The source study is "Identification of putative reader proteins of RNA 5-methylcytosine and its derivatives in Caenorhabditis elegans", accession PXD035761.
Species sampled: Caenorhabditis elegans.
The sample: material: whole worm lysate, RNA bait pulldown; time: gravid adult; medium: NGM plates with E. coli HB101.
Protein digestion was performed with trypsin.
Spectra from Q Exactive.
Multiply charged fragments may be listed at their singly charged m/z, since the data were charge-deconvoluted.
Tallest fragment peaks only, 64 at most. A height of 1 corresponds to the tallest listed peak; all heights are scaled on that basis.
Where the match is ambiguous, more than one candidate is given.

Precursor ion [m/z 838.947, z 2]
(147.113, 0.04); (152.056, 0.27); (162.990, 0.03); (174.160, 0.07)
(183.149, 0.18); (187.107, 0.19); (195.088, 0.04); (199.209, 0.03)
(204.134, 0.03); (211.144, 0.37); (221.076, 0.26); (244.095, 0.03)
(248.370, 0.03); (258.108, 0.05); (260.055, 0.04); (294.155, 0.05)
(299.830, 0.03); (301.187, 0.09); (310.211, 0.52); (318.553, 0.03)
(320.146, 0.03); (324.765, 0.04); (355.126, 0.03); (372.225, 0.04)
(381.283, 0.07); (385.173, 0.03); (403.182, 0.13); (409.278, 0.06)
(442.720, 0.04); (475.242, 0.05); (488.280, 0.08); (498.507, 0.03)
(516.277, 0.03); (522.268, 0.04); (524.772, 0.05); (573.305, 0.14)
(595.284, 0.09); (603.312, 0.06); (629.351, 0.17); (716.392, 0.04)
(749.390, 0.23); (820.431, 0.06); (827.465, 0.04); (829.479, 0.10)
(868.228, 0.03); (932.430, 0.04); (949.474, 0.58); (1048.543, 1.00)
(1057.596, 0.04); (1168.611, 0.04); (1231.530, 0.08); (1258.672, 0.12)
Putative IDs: {"GHVIDQVAEVPLVVSD": "99%"}
Molecular formula: C74H121N19O25
Monoisotopic mass: 1675.8781 Da
Share of listed intensity explained: 70%
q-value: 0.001
Protein: Large ribosomal subunit protein uL4 (rpl-4, O02056)
Precursor neutral mass: 1675.879 Da
Peptide ends: one end was not made by the enzyme
Annotated peaks:
221.076 → y2
320.146 → y3
629.351 → y6
195.088 → b2
294.155 → b3
522.268 → b5
749.390 → b7
820.431 → b8
949.474 → b9
475.242 → b9^2+
1048.543 → b10
524.772 → b10^2+
573.305 → b11^2+
1258.672 → b12
183.149 → internal PL-28
187.107 → internal VS
211.144 → internal PL
244.095 → internal DQ
310.211 → internal VPL
409.278 → internal VPLV